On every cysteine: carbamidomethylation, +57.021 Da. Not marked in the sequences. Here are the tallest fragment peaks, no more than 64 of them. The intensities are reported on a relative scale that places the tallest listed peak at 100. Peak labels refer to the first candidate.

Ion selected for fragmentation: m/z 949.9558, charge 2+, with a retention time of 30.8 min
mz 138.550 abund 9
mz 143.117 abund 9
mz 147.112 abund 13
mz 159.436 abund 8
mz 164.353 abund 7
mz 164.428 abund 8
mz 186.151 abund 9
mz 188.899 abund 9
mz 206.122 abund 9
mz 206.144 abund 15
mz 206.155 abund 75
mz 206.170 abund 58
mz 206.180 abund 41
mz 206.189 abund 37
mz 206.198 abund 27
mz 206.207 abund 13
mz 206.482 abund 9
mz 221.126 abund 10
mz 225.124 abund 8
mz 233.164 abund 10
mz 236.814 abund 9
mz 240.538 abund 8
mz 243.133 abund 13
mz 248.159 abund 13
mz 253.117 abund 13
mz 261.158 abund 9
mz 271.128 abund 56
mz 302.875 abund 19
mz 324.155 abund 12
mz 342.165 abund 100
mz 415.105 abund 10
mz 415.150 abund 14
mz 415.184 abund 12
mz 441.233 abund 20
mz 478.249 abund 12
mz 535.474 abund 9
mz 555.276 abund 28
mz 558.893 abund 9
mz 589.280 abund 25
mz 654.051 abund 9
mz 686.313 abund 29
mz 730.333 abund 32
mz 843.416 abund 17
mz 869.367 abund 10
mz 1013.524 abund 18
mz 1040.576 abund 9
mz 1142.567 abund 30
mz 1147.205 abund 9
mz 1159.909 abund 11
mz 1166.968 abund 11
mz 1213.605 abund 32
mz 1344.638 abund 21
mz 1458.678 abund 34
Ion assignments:
147.112	y1 +K
248.159	y2 +T
478.249	y4 +TE
730.333	y6 +HD
843.416	y7 +I
1013.524	y9 +GI
1142.567	y10 +E
1213.605	y11 +A
1344.638	y12 +M
1458.678	y13 +N
271.128	b2 +[Acetyl]-VE
342.165	b3 +A
441.233	b4 +V
555.276	b5 +N
686.313	b6 +M
253.117	b2-H2O
324.155	b3-H2O
869.367	b8-NH3
243.133	a2
Leading candidate: [Acetyl]-VEAVNMAEGIIHDTETK (0.85)
Modified residues: acetylation on the N-terminus
Theoretical neutral mass: 1897.9091 Da
Mass error: -6.4 ppm
Intensity explained: 48%
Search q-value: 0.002
Source protein: Stress-70 protein, mitochondrial (Hspa9, P38647)
Residues: 579-595
Precursor neutral mass: 1897.897 Da
Residues the ladder does not order: V1-E2, G9-I10, H12-D13, T14-E15

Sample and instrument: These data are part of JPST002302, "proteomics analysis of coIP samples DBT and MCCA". The sample was prepared from Mus musculus. Conditions of this sample: treatment: anti-DBT antibody pull-down. The peptides result from digestion with trypsin. Which instrument and fragmentation? Q Exactive and HCD.